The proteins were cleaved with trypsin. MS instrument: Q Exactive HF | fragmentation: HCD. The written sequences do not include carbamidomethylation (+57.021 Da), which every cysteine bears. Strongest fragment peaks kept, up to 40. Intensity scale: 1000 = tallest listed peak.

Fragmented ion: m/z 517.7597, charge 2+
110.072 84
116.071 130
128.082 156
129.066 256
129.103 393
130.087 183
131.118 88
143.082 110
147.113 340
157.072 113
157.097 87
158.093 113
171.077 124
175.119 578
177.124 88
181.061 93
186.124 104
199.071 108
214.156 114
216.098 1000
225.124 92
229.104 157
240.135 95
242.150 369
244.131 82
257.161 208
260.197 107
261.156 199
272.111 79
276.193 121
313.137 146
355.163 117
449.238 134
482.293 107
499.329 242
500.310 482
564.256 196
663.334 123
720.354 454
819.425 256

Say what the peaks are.
ion	m/z
y1-H2O	129.10
y1-NH3	130.09
y1	147.11
b2-NH3	199.07
b2	216.10
y2-NH3	244.13
y2	261.16
b4-NH3	355.16
y4	449.24
y5	564.26
y6	663.33
y7	720.35
y8	819.43

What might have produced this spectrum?
#1 TNVGVDSTNK: 99%

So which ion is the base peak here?
The peak at m/z 216.098 comes from b2, that is, the first 2 residues (TN), charge 1+.

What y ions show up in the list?
y1, y2, y4, y5, y6, y7 and y8.